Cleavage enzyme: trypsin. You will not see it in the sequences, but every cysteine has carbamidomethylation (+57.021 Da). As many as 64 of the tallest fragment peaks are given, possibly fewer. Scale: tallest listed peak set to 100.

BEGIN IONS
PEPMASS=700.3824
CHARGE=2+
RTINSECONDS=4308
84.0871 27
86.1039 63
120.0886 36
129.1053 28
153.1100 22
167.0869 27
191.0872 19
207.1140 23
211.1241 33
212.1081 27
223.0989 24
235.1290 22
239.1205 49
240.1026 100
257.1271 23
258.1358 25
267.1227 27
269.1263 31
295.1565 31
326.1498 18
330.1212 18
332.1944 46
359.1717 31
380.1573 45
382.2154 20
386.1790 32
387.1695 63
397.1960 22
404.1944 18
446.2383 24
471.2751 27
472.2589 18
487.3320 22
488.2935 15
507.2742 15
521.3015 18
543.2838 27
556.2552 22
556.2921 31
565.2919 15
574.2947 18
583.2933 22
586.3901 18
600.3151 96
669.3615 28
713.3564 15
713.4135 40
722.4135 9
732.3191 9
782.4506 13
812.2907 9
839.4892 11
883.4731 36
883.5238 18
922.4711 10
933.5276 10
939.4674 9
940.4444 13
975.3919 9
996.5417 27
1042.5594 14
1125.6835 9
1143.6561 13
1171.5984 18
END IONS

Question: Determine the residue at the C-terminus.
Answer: Lysine, i.e. K.

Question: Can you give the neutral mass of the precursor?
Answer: Multiplying (m/z − 1.00728) by 2 gives a neutral mass of 1398.750 Da.

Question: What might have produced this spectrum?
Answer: QQFIGLLGPNGAGK, 99%

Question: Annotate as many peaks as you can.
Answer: 129.1053 [y1-H2O], 212.1081 [internal PN], 239.1205 [b2-H2O], 240.1026 [b2-NH3], 257.1271 [b2], 269.1263 [internal GPN], 326.1498 [internal GPNG], 332.1944 [y4], 382.2154 [internal LGPN], 386.1790 [b3-H2O], 387.1695 [b3-NH3], 404.1944 [b3], 446.2383 [y5], 543.2838 [y6], 556.2921 [b5-H2O], 574.2947 [b5], 583.2933 [y7-NH3], 600.3151 [y7], 669.3615 [b6-H2O], 713.4135 [y8], 782.4506 [b7-H2O], 839.4892 [b8-H2O], 883.5238 [y10], 1143.6561 [y12]

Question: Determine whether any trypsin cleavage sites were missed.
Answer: No.